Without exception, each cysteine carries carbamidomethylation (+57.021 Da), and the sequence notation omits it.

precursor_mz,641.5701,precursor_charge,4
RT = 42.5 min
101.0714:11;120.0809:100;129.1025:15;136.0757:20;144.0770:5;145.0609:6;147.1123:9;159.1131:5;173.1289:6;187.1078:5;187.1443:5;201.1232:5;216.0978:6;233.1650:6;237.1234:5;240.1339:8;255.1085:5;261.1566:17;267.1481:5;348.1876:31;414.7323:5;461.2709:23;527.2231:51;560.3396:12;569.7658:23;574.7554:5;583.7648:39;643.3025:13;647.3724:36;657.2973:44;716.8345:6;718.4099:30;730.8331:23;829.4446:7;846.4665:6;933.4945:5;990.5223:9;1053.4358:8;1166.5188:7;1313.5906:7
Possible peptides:
  YTIHGHGGDDIFFLGSQASVLSGGK: firm, 99%
Precursor error: +0.4 ppm; Matched intensity: 86%; Source protein: Uncharacterized protein (LOC106570873, A0ABM3CXL7); Location: 794-818; Protein's organism: Salmo salar; Order not shown by the fragments: Y1-D10
Fragment assignments:
imm Q	101.07
imm F	120.08
y1-H2O	129.10
imm Y	136.08
int GS	145.06
y1	147.11
int LS-CO	173.13
y2-NH3	187.11
int LS	201.12
int SQ	216.10
y3	261.16
y4	348.19
y9-H2O²⁺	414.73
y5	461.27
b10²⁺	527.22
y6	560.34
b11-H2O²⁺	574.76
b11²⁺	583.76
y7	647.37
b12²⁺	657.30
y8	718.41
b13²⁺	730.83
y9-NH3	829.44
y9	846.47
y10	933.49
y11	990.52
b10	1053.44
b11	1166.52
b12	1313.59

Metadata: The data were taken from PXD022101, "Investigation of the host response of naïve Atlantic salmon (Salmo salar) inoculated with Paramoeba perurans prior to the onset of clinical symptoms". The biological source of the sample is Salmo salar. The sample was digested using trypsin. Peptides were fragmented with HCD and the spectra were recorded on Q Exactive.